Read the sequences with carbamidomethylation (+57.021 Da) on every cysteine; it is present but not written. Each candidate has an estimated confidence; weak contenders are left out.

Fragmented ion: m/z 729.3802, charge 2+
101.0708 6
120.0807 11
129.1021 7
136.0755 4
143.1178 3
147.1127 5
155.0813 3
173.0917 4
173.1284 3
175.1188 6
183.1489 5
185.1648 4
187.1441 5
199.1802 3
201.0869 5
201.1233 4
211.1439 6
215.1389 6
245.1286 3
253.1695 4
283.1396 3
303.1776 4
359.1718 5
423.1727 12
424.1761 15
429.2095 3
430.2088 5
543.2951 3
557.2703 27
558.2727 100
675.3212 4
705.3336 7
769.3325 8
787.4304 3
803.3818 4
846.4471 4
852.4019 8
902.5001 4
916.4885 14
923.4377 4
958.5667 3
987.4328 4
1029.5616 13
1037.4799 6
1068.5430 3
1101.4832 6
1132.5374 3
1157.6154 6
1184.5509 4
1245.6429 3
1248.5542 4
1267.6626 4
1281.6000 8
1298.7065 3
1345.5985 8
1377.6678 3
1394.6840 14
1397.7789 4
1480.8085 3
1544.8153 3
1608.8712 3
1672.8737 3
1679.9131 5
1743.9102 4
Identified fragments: {"101.0708": "Imm-Q", "155.0813": "b2-18", "173.0917": "b2", "175.1188": "y1", "283.1396": "b3-18", "303.1776": "y3", "429.2095": "b4", "787.4304": "y7", "1029.5616": "y9", "1157.6154": "y10", "1267.6626": "y11-18"}
Shortlist:
* ATQQIEEELLAGR (prob. 90%)
Modifications: none; Chemical formula: C61H104N18O23; Calculated mass: 1456.7522 Da; Precursor mass error: -4.3 ppm; Bonds covered: 6 of 12; Neutral mass: 1456.746 Da

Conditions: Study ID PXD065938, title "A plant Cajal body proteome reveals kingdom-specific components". Source organism: Nicotiana benthamiana. Sample details: material: leaf nuclear fractions and isolated Cajal bodies; extract: fluorescence-activated sorted nuclei and particles, crosslink reversed; method: label-free, Orbitrap Exploris 480, top20 HCD; pooled peak list. Protein digestion was performed with trypsin. The software merged each recognised isotope cluster into one peak at charge 1.